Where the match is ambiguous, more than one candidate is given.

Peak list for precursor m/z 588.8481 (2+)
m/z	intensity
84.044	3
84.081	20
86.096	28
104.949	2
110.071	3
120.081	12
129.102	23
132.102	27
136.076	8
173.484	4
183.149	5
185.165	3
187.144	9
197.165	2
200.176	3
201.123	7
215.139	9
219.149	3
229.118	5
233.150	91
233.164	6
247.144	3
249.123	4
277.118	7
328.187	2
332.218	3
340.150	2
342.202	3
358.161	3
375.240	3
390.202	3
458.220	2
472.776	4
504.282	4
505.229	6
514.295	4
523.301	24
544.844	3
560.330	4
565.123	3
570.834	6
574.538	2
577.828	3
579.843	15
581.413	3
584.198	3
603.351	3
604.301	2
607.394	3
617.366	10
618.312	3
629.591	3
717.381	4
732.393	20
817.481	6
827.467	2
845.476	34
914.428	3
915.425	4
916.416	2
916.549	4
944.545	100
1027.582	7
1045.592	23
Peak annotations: y1 +L (132.102), y2 +T (233.150), y3 +V (332.218), y5 +DL (560.330), b3 +KVF (375.240), b4 +E (504.282), b5 +L (617.366), b6 +D (732.393), b7 +L (845.476), b8 +V (944.545), b8^2 (472.776), b9 +T (1045.592), b9^2 (523.301), y2-18 (215.139), b7-18 (827.467), b9-18 (1027.582), b9-18^2 (514.295), a2 (200.176), a7 (817.481), a8 (916.549), p-18^2 (579.843), internal VT (201.123), internal VF-28 (219.149), internal LD (229.118), internal VF (247.144), internal FE-28 (249.123), internal FE (277.118), internal DLV (328.187), internal ELD-18 (340.150), internal LDL (342.202), internal ELD (358.161), internal FEL (390.202), internal FELD (505.229), immonium E-18 (84.044), immonium K-17 (84.081), immonium L/I (86.096), immonium F (120.081)
Sequence: KVFELDLVTL [near certain]
Modified residues: none | Formula: C56H93N11O16 | Monoisotopic mass: 1175.6802 Da | Precursor error: +1.2 ppm | Bond coverage: 7 of 9 | Source protein: Centromere protein F (CENPF, P49454) | Position in protein: 2199-2208 | Taxon: Homo sapiens | Precursor neutral mass: 1175.682 Da | Residues whose order the peaks leave open: K1-F3

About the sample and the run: Sample: Homo sapiens. Conditions of this sample: run type: fraction series; strain: SK-N-MC expressing HLA-A*02:01; material: cells; health: Ewing sarcoma; treatment: interferon gamma; dose: 100 IU/mL; time: 24 h; extract: HLA class I peptides (bb7.2 immunoprecipitation); fraction: 9. The peptides were analyzed without enzymatic digestion. The fragmentation method was HCD, and the measurements were made on Orbitrap Fusion.